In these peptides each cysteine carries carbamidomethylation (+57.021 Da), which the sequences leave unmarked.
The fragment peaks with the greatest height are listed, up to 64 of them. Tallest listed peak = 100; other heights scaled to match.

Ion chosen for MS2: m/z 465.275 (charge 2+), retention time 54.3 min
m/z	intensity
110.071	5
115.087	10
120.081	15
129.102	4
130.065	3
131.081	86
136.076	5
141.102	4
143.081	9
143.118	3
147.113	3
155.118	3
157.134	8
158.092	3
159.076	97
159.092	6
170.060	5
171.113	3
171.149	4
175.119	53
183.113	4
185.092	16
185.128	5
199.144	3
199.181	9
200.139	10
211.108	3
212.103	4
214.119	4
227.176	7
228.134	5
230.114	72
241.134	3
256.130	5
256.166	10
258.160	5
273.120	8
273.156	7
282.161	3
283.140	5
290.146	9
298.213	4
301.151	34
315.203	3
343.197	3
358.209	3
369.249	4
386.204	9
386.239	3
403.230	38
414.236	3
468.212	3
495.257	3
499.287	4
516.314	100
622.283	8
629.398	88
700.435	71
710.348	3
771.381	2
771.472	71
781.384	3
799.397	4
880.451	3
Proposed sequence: SAAAIILDR
How sure: 0.99
Modifications: none
Backbone bonds with an ion: 7 of 8
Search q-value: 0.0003
From protein: RNA methyltransferase (GQ588_05635, A0A857DFV3)
Protein positions: 174-182
Species: Dehalobacter restrictus
Neutral mass: 928.535 Da
Order not shown by the fragments: S1-A2
Annotation: 115.087 internal AA-CO, 131.081 a2, 143.081 internal AA, 157.134 internal AI-CO, 158.092 y1-NH3, 159.076 b2, 175.119 y1, 185.128 internal AI, 199.181 internal II-CO, 212.103 b3-H2O, 214.119 internal AAA, 227.176 internal II, 230.114 b3, 256.166 internal AAI, 273.120 y2-NH3, 273.156 a4, 283.140 b4-H2O, 290.146 y2, 298.213 internal AII, 301.151 b4, 315.203 y5^2, 369.249 internal AAII, 386.204 y3-NH3, 386.239 y7^2, 403.230 y3, 414.236 b5, 499.287 y4-NH3, 516.314 y4, 629.398 y5, 700.435 y6, 771.472 y7

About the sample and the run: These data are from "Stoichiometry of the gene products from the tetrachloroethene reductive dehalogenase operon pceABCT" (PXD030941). This sample is of Dehalobacter restrictus origin. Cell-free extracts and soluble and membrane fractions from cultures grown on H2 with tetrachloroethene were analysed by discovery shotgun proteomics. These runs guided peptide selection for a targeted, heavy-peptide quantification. Peptides were produced with trypsin as the protease. Fragmentation by HCD; spectra measured on Orbitrap Exploris 480.